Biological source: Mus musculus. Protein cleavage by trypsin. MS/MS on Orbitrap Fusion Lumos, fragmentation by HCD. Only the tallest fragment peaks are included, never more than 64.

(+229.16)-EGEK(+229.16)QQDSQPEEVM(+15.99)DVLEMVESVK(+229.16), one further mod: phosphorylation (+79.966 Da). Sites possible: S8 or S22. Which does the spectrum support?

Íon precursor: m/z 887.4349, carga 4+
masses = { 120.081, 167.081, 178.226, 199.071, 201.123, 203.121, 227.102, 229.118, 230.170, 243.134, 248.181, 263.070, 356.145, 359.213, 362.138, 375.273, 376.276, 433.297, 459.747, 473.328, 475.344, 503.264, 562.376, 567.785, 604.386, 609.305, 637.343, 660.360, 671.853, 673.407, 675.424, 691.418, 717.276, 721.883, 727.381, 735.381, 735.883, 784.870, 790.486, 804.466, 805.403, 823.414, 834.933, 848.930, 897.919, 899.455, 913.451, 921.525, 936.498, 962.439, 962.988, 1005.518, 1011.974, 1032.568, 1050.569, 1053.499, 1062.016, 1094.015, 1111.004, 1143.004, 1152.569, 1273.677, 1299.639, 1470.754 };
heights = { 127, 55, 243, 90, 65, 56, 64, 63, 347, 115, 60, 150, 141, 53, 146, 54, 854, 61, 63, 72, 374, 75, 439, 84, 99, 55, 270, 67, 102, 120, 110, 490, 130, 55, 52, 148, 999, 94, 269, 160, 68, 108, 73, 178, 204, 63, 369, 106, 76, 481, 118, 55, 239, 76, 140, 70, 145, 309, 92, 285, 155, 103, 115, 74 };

The residue carrying it is S8: (+229.16)-EGEK(+229.16)QQDS(+79.97)QPEEVM(+15.99)DVLEMVESVK(+229.16). On the basis of y3 at 562.376, y4 at 691.418 and b12++ at 962.439, the site that fits is S8, not S22.

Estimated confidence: very strong, 99%
Assignments: 201.123 = internal-EV-CO, 227.102 = internal-PE, 229.118 = internal-EV, 230.170 = whole tag, 243.134 = internal-LE, 263.070 = internal-M(+15.99)D, 356.145 = internal-PEE, 359.213 = b1, 362.138 = internal-VM(+15.99)D, 376.276 = y1, 475.344 = y2, 562.376 = y3, 637.343 = b7++, 671.853 = b8-H3PO4++, 673.407 = y4-H2O, 691.418 = y4, 717.276 = internal-PEEVM(+15.99)D, 735.883 = b9-H3PO4++, 784.870 = b9++, 790.486 = y5, 848.930 = b11-H3PO4++, 897.919 = b11++, 913.451 = b12-H3PO4++, 921.525 = y6, 962.439 = b12++, 962.988 = b13-H3PO4++, 1011.974 = b13++, 1032.568 = y7-H2O, 1050.569 = y7, 1094.015 = b15-H3PO4++, 1143.004 = b15++, 1273.677 = b7, 1470.754 = b9-H3PO4
Looks chimeric with: (+229.16)-NYASASLSEFLSEEVEAEVK(+229.16) (3+, m/z 887.46): 604.386 = y3, 675.424 = y4, 804.466 = y5, 823.414 = b6, 936.498 = b7, 1152.569 = b9, 1299.639 = b10